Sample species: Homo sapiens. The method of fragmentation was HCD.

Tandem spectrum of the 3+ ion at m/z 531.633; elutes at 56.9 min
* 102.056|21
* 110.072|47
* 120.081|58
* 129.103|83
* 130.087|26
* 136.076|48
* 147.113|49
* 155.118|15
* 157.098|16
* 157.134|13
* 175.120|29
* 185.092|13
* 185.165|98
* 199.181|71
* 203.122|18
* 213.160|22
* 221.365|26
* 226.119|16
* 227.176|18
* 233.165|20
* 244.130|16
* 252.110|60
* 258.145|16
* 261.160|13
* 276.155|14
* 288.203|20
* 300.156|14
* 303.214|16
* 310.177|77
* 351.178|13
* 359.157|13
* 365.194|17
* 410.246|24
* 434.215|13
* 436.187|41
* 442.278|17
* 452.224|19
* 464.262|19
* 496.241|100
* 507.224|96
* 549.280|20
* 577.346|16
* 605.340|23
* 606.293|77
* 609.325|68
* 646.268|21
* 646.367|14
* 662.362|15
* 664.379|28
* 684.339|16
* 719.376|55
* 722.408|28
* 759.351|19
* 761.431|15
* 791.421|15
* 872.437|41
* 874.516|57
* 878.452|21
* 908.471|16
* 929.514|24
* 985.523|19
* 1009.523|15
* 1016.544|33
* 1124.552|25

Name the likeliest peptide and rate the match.
LVGGHISPLLVAC(+57.02)EK
Assignment confidence: 99%
Other candidates: none found

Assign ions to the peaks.
m/z 102.056: imm. E
m/z 110.072: imm. H
m/z 129.103: y1-H2O
m/z 130.087: y1-NH3
m/z 147.113: y1
m/z 185.165: a2
m/z 213.160: b2
m/z 252.110: int(GGH)
m/z 258.145: y2-H2O
m/z 276.155: y2
m/z 351.178: int(VGGH)
m/z 365.194: int(GGHI)
m/z 436.187: y3
m/z 464.262: b5
m/z 507.224: y4
m/z 577.346: b6
m/z 606.293: y5
m/z 646.367: b7-H2O
m/z 662.362: y12++
m/z 664.379: b7
m/z 719.376: y6
m/z 761.431: b8
m/z 874.516: b9
m/z 929.514: y8
m/z 1016.544: y9